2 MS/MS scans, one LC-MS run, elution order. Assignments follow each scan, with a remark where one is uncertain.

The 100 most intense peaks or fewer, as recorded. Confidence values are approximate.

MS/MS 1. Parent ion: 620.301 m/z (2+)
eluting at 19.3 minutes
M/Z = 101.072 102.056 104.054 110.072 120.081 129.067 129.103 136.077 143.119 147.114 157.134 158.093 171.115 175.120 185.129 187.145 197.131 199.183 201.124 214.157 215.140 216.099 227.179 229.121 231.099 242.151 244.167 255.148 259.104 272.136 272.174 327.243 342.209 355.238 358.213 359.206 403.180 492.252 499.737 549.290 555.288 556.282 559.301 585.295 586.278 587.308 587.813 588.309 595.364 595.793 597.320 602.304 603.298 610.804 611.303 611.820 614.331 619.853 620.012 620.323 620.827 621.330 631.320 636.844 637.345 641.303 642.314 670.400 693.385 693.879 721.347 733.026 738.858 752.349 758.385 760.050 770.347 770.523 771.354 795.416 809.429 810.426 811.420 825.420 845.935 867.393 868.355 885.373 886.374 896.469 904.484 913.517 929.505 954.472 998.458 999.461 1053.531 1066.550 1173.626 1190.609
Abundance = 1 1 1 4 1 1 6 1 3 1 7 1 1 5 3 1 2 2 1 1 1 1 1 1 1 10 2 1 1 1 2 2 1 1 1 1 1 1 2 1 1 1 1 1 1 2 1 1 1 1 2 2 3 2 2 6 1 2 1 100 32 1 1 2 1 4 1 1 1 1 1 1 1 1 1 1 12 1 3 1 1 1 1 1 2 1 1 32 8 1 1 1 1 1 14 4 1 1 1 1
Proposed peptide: no reliable match

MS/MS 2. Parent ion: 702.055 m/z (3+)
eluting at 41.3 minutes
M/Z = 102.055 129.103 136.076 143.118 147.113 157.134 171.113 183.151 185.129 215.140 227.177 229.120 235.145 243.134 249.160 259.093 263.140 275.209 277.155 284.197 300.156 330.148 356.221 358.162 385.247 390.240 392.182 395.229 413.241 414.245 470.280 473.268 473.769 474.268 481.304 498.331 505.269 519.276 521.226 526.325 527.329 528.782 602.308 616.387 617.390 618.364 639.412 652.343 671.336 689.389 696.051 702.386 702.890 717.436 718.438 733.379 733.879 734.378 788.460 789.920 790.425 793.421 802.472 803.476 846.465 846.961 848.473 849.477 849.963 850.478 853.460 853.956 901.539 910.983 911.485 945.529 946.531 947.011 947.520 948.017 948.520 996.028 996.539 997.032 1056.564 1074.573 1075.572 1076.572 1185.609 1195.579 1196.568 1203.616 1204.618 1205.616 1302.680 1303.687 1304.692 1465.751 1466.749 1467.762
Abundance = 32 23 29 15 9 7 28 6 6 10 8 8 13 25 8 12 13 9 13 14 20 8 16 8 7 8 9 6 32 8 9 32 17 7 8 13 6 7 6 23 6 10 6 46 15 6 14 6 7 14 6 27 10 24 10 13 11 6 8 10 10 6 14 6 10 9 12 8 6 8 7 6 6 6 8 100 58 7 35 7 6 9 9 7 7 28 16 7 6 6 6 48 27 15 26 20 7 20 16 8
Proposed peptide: LGLELLYVAEPM[+15.9949]TPMLK[+42.0106]K
ID confidence: uncertain, 55%
Alternative assignments: LGLELLYVAEPMTPM[+15.9949]LK[+42.0106]K - uncertain, 40%
Fragment annotation for the first candidate:
- 102.055: imm E
- 129.103: y1-H2O
- 136.076: imm Y
- 143.118: a2
- 147.113: y1
- 171.113: b2
- 284.197: b3
- 300.156: internal GLE
- 330.148: internal TPM
- 356.221: internal LEL
- 385.247: a4
- 390.240: internal LLY
- 395.229: b4-H2O
- 413.241: b4
- 414.245: b4 isotope
- 498.331: a5
- 526.325: b5
- 527.329: b5 isotope
- 602.308: y10²⁺
- 639.412: b6
- 696.051: prec-H2O³⁺
- 733.379: y12²⁺
- 733.879: y12²⁺ isotope
- 734.378: y12²⁺ 2nd isotope
- 789.920: y13²⁺
- 790.425: y13²⁺ isotope
- 802.472: b7
- 803.476: b7 isotope
- 846.465: y14²⁺
- 846.961: y14²⁺ isotope
- 901.539: b8
- 910.983: y15²⁺
- 911.485: y15²⁺ isotope
- 996.028: y17²⁺
- 1185.609: y10-H2O
- 1203.616: y10
- 1204.618: y10 isotope
- 1205.616: y10 2nd isotope
- 1302.680: y11
- 1303.687: y11 isotope
- 1304.692: y11 2nd isotope
- 1465.751: y12
- 1466.749: y12 isotope
- 1467.762: y12 2nd isotope

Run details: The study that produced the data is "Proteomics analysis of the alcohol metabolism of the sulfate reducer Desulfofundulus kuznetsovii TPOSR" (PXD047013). This one is from Desulfofundulus sp. TPOSR. The study asks which enzymes a newly isolated thermophilic sulfate reducer uses to oxidise methanol, since its methyl transferase operon is incomplete. Cells were grown with sulfate and methanol, ethanol or lactate as electron donor, in medium with or without cobalt and vitamin B12, and whole-cell proteomes were compared by label-free quantification. Conditions of this sample: strain: TPOSR (DSM 110707); genome: GCF_011393055.1; material: cells; treatment: lactate (20 mM) as electron donor; time: mid-exponential phase. Proteins were proteolysed with trypsin. Spectra from Orbitrap Exploris 480, fragmentation method HCD.